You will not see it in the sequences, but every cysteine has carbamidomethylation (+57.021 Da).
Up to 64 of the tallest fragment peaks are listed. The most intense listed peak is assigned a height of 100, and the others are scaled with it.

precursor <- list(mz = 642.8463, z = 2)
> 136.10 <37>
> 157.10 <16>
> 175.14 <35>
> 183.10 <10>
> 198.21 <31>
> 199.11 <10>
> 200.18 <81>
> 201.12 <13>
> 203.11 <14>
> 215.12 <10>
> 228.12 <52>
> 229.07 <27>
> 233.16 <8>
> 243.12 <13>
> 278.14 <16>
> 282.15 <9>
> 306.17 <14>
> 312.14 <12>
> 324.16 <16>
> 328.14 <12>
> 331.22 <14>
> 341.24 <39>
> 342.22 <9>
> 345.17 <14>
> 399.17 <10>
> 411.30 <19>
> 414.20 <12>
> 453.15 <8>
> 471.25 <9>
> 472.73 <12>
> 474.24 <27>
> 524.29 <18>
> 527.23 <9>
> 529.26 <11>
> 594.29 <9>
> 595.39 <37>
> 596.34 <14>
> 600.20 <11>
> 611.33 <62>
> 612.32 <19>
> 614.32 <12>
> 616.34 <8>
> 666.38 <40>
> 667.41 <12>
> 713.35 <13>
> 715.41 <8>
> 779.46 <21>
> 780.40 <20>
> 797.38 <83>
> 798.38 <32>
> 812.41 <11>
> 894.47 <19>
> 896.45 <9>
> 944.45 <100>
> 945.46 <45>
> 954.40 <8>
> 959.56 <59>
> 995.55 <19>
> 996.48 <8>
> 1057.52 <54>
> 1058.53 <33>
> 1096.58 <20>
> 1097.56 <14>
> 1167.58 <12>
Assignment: NLLFWHEVAR, confident, 99%
Molecular formula: C61H89N17O14 | Calculated monoisotopic mass: 1283.6775 Da | Precursor mass error: +0.4 ppm | Share of listed intensity explained: 54% | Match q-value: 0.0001 | Protein match: DUF3318 domain-containing protein (Tery_1525, Q115L6) | Protein's organism: Trichodesmium erythraeum | Residues whose order the peaks leave open: N1-L2, V8-A9
Fragment matches: 175.14 y1 | 345.17 y3 | 474.24 y4 | 611.33 y5 | 306.17 y5^2 | 797.38 y6 | 399.17 y6^2 | 944.45 y7 | 472.73 y7^2 | 1057.52 y8 | 529.26 y8^2 | 228.12 b2 | 341.24 b3 | 157.10 y1-H2O | 328.14 y3-NH3 | 594.29 y5-NH3 | 324.16 b3-NH3 | 471.25 b4-NH3 | 200.18 a2 | 612.32 y5 iso1 | 798.38 y6 iso1 | 945.46 y7 iso1 | 1058.53 y8 iso1

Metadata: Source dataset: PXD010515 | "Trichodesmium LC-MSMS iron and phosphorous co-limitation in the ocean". Biological source: Trichodesmium erythraeum IMS101. The sample: strain: IMS101. Protease: trypsin. Instrument | Orbitrap Fusion. Expect fragment mass errors of up to 0.5 m/z.